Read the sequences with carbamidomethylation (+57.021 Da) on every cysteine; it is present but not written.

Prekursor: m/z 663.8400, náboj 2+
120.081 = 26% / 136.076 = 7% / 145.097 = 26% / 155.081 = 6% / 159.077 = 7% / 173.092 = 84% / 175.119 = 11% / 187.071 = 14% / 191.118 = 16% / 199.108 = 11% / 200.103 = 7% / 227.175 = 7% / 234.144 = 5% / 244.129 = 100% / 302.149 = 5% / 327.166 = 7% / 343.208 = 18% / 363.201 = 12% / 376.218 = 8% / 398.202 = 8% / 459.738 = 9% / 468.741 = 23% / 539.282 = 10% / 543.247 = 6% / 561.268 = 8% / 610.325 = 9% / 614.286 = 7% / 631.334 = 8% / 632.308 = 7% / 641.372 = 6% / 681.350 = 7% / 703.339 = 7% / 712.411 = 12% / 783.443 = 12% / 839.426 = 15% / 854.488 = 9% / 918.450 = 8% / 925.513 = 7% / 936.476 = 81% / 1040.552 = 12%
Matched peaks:
m/z 120.081: imm(F)
m/z 136.076: imm(Y)
m/z 145.097: a2
m/z 155.081: b2-H2O
m/z 159.077: internal GT
m/z 173.092: b2
m/z 234.144: y2
m/z 244.129: b3
m/z 302.149: internal FPG
m/z 327.166: internal PGTA
m/z 376.218: y4
m/z 398.202: internal PGTAA
m/z 459.738: y10-H2O(2+)
m/z 468.741: y10(2+)
m/z 539.282: y5
m/z 561.268: internal PGTAAY
m/z 610.325: y6
m/z 681.350: y7
m/z 839.426: y9
m/z 936.476: y10
Possible peptides:
  TAAFPGTAAYAASK (confident, 99%)
Elemental formula: C60H91N15O19; Precursor neutral mass: 1325.665 Da

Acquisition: Digestion was done with trypsin. The peptide ions were fragmented by HCD; the mass spectrometer was Q Exactive.